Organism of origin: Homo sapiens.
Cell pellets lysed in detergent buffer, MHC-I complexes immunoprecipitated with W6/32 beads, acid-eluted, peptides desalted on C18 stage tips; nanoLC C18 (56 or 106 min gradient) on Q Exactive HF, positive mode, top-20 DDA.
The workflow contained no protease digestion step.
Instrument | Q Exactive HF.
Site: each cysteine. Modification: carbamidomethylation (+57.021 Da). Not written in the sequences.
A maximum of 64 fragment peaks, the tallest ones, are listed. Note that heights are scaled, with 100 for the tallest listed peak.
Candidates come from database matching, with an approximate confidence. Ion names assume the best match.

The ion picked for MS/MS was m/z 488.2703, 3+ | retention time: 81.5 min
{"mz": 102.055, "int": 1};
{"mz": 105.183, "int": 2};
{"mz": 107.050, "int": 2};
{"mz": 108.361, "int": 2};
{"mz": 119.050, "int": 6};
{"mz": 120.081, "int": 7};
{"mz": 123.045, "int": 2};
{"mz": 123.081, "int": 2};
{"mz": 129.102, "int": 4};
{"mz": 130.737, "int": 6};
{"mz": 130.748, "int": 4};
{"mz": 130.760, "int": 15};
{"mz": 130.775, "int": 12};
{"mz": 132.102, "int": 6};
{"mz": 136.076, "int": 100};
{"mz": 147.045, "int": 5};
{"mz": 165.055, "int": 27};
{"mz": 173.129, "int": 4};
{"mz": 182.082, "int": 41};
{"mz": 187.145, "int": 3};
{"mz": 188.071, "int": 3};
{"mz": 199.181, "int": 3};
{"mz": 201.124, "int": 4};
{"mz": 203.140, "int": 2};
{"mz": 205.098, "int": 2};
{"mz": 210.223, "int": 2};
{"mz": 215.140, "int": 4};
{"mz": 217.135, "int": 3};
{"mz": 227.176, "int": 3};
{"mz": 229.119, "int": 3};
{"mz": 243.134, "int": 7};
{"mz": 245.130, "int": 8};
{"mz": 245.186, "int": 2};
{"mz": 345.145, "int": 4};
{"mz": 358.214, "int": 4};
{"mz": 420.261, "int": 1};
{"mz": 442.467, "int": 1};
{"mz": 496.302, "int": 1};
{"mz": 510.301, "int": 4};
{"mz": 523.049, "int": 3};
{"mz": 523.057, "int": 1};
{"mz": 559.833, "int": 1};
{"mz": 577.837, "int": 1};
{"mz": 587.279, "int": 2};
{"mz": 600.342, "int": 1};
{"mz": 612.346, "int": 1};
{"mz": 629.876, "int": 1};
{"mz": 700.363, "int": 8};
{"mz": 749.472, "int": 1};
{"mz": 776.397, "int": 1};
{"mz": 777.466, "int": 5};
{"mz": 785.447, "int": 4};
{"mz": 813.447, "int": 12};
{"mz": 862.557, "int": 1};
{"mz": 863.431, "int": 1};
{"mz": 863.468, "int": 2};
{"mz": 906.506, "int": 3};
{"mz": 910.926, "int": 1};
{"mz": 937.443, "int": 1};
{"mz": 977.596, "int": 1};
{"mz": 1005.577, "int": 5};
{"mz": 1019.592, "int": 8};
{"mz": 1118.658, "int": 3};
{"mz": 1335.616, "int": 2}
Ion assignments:
182.08	y1+
345.15	y2+
129.10	b2++
420.26	b3+
777.47	b6+
1019.59	b8+
510.30	b8++
1118.66	b9+
559.83	b9++
749.47	a6+
199.18	int(IL-CO)
201.12	int(EV-CO)
215.14	int(LE-CO)
217.14	int(PF-CO)
227.18	int(IL)
229.12	int(EV)
243.13	int(LE)
245.13	int(PF)
358.21	int(PFI)
600.34	int(PFILE)
102.06	immonium E
120.08	immonium F
136.08	immonium Y
Peptide: KKYPFILEVYY - 0.99
PTMs: none | Chemical formula: C75H107N13O17 | Precursor error: -1.2 ppm | Cleavages seen: 6 of 10 | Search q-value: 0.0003